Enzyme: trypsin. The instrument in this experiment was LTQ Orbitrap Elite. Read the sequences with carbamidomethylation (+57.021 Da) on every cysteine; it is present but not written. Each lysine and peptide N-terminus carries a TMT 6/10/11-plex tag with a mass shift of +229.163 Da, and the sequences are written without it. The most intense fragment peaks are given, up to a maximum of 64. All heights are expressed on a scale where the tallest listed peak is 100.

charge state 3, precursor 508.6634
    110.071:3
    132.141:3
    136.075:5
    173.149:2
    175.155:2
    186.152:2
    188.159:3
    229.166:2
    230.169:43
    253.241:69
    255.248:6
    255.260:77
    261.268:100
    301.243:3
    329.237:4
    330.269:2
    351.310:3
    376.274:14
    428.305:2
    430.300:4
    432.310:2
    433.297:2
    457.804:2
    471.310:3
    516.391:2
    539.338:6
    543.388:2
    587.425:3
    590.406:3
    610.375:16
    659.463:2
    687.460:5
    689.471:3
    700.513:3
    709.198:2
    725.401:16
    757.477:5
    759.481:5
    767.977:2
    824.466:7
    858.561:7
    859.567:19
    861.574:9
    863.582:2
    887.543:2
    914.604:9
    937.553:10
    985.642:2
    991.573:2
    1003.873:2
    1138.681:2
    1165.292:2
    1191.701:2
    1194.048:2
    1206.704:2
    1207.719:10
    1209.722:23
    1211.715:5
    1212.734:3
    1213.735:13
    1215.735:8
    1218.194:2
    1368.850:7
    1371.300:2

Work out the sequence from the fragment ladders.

A precursor at m/z 508.6634 with charge 3+ means a neutral mass of 1522.968 Da.

Beginning at water plus a proton (19.018), read the y ions from the C-terminus:
y1 376.274: +357.256 = K(+229.16)
y2 539.338: +163.064 = Y
y3 610.375: +71.037 = A
y4 725.401: +115.026 = D
y5 824.466: +99.065 = V
y6 937.553: +113.087 = L/I
From: last y ion; to: whole peptide (MH+); difference: 586.42 = K(+229.16) with the terminal +229.16

Take a proton (1.007) as the start and read the b series from the N-terminus:
b1 587.425: +586.418 = K(+229.16) with the terminal +229.16
b2 700.513: +113.088 = L/I
b4 914.604: +214.091 = perhaps D + V (order unknown)
b5 985.642: +71.038 = A
Subtracting water and the last b ion from MH+: 520.32 = perhaps K(+229.16) + Y (order unknown)

The peptide that matches is KLVDAYK, with a calculated mass of 1522.969 Da. Telling L from I takes more than these masses.

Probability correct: 99%
Fragment ions: 136.075 (Y immonium) | 230.169 (whole tag) | 376.274 (y1) | 457.804 (b4++) | 539.338 (y2) | 587.425 (b1) | 610.375 (y3) | 700.513 (b2) | 725.401 (y4) | 824.466 (y5) | 914.604 (b4) | 937.553 (y6) | 985.642 (b5)